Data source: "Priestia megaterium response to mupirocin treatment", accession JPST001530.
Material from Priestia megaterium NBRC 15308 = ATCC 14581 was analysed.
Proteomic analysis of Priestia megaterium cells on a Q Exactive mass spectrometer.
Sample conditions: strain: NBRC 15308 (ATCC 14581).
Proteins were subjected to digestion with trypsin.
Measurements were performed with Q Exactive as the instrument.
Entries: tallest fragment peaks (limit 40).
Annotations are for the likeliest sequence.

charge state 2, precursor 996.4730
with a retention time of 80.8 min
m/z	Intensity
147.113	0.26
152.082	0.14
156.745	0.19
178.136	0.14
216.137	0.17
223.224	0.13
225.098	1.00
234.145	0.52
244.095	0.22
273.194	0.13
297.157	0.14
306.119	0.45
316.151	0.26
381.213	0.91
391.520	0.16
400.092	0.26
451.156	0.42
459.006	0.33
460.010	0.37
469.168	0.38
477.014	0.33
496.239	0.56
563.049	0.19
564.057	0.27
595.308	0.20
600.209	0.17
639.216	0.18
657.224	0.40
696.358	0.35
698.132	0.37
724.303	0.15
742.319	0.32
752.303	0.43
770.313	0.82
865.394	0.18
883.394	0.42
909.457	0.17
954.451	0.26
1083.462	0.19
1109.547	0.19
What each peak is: y1 at 147.113 | y2-H2O at 216.137 | b2 at 225.098 | y2 at 234.145 | internal EN at 244.095 | internal TVD at 316.151 | y3 at 381.213 | b4-H2O at 451.156 | b4 at 469.168 | y4 at 496.239 | y5 at 595.308 | b5 at 600.209 | b6-H2O at 639.216 | b6 at 657.224 | y6 at 696.358 | a7 at 742.319 | b7-H2O at 752.303 | b7 at 770.313 | b8-H2O at 865.394 | b8 at 883.394 | y8 at 909.457 | y10 at 1109.547
Putative peptide: HSEDMGIIAENVTVDFSK
Confidence: 99%
Mods: none | Monoisotopic mass: 1990.9306 Da | Matched intensity: 67% | Bonds covered: 13 of 17 | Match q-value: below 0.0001 | Observed mass: 1990.931 Da | Residues the ladder does not order: H1-S2, E3-D4, A9-E10, N11-V12